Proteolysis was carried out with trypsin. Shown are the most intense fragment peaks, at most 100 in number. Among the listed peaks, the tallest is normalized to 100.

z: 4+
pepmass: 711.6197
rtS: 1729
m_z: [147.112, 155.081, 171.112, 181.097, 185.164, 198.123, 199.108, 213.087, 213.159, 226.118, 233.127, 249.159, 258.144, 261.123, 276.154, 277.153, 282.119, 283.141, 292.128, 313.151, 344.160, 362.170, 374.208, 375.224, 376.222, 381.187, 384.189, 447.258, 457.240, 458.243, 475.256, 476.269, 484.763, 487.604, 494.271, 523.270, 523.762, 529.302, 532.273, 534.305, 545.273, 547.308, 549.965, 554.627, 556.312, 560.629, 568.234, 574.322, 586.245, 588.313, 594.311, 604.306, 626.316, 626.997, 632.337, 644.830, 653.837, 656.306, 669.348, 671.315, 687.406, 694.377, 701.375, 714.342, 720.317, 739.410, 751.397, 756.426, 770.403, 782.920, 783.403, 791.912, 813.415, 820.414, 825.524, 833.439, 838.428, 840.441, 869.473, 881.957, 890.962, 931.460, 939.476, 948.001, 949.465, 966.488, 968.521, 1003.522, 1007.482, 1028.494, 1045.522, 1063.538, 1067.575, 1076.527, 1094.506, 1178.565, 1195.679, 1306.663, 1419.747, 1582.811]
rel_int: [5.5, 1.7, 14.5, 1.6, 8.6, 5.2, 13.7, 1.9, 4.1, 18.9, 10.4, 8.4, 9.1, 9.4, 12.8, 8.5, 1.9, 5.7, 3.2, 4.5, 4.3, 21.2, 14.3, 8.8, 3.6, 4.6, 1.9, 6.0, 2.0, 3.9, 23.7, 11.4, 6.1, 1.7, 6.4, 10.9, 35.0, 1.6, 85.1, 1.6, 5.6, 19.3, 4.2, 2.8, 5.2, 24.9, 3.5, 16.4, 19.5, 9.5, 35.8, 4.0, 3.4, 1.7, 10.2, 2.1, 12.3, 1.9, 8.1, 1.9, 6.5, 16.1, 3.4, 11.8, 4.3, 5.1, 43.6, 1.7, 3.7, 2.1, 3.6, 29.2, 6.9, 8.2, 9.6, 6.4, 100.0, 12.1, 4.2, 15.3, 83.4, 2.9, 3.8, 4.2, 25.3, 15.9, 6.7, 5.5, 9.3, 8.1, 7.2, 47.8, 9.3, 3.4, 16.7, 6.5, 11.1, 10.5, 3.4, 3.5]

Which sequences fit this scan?
TPYLVLSGHVKPGQTSDPQSGFATVEK 99%

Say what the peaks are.
147.112 y1, 155.081 int(PG), 171.112 a2, 181.097 b2-H2O, 185.164 int(LV-CO), 198.123 int(PQ-CO), 199.108 b2, 213.087 int(DP), 213.159 int(LV), 226.118 int(PQ), 233.127 int(PY-CO), 249.159 int(YL-CO), 258.144 y2-H2O, 261.123 int(PY), 276.154 y2, 277.153 int(YL), 282.119 int(SGH), 283.141 int(PGQ), 292.128 int(SGF), 313.151 int(PQS), 344.160 b3-H2O, 362.170 b3, 374.208 int(PYL), 375.224 y3, 376.222 int(YLV), 381.187 int(SGHV), 384.189 int(PGQT), 447.258 a4, 457.240 b4-H2O, 475.256 b4, 476.269 y4, 484.763 b9++, 523.270 y10-H2O++, 523.762 y10-NH3++, 529.302 y5-H2O, 532.273 y10++, 547.308 y5, 556.312 b5-H2O, 574.322 b5, 586.245 int(PGQTSD), 594.311 b17+++, 669.348 b19+++, 687.406 b6, 694.377 y6, 739.410 b14++, 751.397 y7, 756.426 b7-H2O, 820.414 y8-H2O, 838.428 y8, 881.957 b17-H2O++, 890.962 b17++, 949.465 y9-NH3, 966.488 y9, 968.521 b9, 1003.522 b19++, 1045.522 y10-H2O, 1063.538 y10, 1178.565 y11, 1195.679 b11

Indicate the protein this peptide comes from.
SART-1 family protein DOT2 (DOT2, Q9LFE0), residues 755 to 781 (other genes whose proteins hold it: 1).